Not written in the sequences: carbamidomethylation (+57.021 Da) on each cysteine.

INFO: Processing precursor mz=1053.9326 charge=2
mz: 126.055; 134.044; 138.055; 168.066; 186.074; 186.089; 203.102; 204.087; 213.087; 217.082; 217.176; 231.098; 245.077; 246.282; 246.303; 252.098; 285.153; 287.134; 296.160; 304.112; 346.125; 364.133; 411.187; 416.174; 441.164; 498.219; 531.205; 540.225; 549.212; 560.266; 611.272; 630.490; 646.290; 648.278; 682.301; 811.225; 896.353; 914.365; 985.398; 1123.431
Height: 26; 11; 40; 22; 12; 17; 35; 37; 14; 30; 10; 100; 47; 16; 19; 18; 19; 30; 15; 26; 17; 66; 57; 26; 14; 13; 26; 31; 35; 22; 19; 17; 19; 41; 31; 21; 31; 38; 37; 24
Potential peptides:
* SESPPTDEAAGSGGSEVGQTED (confidence 0.90)
Formula: C82H127N23O42 | Theoretical neutral mass: 2105.8509 Da | Error: -0.1 ppm | Explained intensity: 53% | Bond coverage: 9 of 21 | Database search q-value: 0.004 | Protein: Eukaryotic translation initiation factor 3 subunit B (Eif3b, Q8JZQ9)
Peak identities: 134.04 [y1] | 217.08 [b2] | 245.08 [y2-H2O] | 285.15 [int(VGQ)] | 287.13 [int(GQT)] | 296.16 [int(PPT)] | 304.11 [b3] | 346.13 [y3-H2O] | 364.13 [y3] | 411.19 [int(ESPP)] | 416.17 [int(GQTE)] | 498.22 [b5] | 531.21 [y5-H2O] | 540.23 [int(PPTDE)] | 549.21 [y5] | 648.28 [y6] | 896.35 [b9-H2O] | 914.37 [b9] | 985.40 [b10]

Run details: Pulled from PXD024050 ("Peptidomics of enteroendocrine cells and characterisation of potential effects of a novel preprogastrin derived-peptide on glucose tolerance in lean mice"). The analysed material came from Mus musculus. The workflow contained no protease digestion step. The measurements were made on Q Exactive.